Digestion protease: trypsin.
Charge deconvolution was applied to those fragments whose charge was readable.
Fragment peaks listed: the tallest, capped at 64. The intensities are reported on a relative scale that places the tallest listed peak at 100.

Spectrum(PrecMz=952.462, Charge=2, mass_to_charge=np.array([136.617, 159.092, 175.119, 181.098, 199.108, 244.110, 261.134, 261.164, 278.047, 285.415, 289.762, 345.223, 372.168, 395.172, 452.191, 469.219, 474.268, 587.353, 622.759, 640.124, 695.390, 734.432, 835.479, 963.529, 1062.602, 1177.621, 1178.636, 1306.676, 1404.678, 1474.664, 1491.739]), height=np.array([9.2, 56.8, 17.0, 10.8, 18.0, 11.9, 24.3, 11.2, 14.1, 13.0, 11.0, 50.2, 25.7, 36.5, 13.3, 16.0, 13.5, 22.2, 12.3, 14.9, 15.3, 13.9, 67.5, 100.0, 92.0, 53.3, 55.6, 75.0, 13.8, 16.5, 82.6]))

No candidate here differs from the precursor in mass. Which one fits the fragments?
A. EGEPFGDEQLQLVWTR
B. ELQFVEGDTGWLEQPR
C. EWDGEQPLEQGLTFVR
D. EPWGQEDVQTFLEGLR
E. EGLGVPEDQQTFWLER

D; EPWGQEDVQTFLEGLR.

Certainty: 0.99
Annotated peaks:
  159.092 Imm-W
  175.119 y1+
  199.108 a2+
  244.110 int WG
  345.223 y3+
  372.168 int WGQ
  395.172 b3-H2O+
  452.191 b4-H2O+
  469.219 int PWGQ
  474.268 y4+
  587.353 y5+
  734.432 y6+
  835.479 y7+
  963.529 y8+
  1062.602 y9+
  1177.621 y10+
  1306.676 y11+
  1491.739 y13+